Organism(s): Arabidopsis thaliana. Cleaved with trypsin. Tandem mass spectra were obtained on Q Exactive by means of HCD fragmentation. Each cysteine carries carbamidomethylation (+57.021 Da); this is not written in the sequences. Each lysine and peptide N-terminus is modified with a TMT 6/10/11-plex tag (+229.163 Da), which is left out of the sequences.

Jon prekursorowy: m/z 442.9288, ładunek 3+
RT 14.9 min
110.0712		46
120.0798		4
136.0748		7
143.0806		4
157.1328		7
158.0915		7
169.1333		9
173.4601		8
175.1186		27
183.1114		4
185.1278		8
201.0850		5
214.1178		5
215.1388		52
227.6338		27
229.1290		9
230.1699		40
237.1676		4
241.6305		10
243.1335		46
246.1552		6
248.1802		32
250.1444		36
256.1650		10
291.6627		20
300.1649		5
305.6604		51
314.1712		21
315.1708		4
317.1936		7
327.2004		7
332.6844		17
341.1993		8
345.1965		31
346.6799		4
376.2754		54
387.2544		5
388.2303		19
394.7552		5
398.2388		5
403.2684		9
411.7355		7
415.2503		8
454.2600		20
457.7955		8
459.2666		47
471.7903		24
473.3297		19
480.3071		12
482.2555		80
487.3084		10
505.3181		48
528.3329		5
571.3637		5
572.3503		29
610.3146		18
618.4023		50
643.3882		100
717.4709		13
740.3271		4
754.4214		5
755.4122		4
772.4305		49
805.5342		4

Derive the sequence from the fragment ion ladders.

The precursor is at m/z 442.9288, its charge is 3+, and its neutral mass is 1325.765 Da.

y-ion ladder, read starting at the C-terminus, from H2O plus a proton (19.018):
y1 376.2754: +357.2576 = K(+229.16)
y2 505.3181: +129.0427 = E
y3 618.4023: +113.0842 = L/I
y4 717.4709: +99.0686 = V
Subtract the last y ion from the whole peptide (MH+): 609.30 = a gap, not read here

From the N-terminus, the b series, with one proton (1.007) as its origin:
b1 345.1965: +344.1892 = D with the terminal +229.16
b2 482.2555: +137.0590 = H
b3 610.3146: +128.0591 = Q

Result: DHQVLEK, 1325.771 Da (calculated). Telling L from I takes more than these masses.

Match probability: 0.99
Fragment ions: b2 = 482.2555 | y1 = 376.2754 | b3^2 = 305.6604 | y3 = 618.4023 | y2 = 505.3181 | imm. H = 110.0712 | intact tag = 230.1699 | b1 = 345.1965 | a2 = 454.2600 | b3 = 610.3146 | y4 = 717.4709 | b2^2 = 241.6305 | y2-H2O = 487.3084 | b5^2 = 411.7355 | b4-NH3^2 = 346.6799